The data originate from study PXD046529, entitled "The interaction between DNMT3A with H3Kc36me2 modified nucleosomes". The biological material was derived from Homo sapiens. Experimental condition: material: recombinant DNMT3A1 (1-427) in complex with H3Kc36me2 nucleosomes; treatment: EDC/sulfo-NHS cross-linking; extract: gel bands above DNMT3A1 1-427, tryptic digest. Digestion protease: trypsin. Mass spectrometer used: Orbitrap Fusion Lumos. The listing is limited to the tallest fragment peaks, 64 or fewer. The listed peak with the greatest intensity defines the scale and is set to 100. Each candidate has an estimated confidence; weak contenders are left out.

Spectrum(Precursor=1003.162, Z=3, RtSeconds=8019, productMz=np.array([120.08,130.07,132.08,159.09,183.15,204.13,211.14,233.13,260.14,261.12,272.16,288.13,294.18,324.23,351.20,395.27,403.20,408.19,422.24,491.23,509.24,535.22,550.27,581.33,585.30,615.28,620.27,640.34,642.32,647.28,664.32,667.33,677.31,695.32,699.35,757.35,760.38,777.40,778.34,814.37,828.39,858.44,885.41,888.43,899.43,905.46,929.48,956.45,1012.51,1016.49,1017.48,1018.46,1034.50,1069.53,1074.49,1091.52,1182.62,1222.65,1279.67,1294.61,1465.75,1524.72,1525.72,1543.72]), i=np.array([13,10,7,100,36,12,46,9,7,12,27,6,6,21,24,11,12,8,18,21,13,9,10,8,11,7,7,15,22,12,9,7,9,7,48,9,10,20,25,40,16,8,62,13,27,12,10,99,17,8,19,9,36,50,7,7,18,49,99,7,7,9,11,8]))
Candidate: unidentified